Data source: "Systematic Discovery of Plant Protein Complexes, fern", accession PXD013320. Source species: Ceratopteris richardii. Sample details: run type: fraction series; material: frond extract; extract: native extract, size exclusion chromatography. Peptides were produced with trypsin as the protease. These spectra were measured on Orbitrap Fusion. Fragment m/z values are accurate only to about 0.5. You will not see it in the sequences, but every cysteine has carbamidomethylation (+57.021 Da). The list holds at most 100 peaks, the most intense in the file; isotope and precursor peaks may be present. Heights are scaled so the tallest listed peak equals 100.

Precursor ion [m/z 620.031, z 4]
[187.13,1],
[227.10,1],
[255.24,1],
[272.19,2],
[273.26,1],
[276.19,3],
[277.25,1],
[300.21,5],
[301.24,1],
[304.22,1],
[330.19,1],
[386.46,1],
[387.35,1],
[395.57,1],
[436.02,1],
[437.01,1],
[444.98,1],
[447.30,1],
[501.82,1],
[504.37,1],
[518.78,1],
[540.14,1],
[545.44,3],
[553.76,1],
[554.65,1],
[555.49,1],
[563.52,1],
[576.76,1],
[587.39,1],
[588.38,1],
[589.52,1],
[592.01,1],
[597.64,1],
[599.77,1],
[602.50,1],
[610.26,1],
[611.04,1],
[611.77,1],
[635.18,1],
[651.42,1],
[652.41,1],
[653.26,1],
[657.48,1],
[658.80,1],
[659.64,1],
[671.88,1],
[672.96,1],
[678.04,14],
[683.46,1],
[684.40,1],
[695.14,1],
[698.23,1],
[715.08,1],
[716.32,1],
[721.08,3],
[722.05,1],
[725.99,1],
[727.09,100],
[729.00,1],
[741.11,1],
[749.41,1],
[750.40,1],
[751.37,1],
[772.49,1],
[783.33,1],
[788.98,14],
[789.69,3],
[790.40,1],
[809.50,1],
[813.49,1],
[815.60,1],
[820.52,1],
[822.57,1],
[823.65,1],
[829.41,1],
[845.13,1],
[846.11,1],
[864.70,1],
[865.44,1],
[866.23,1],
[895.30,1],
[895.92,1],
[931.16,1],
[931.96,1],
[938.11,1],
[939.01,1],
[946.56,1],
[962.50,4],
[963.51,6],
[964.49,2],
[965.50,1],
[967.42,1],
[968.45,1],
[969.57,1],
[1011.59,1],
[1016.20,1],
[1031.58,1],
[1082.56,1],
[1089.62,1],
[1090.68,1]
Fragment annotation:
y9^2 545.44
y18^3 678.04
y19^3 727.09
y20^3 788.98
b2 300.21
b7 789.69
b17-18^2 963.51
a2 272.19
Assignment: IWFGIATAHDFESHDDTTEER [fairly confident]
Molecular formula: C109H153N29O38
Theoretical neutral mass: 2476.0931 Da
Backbone bonds with an ion: 5 of 20
Observed mass: 2476.095 Da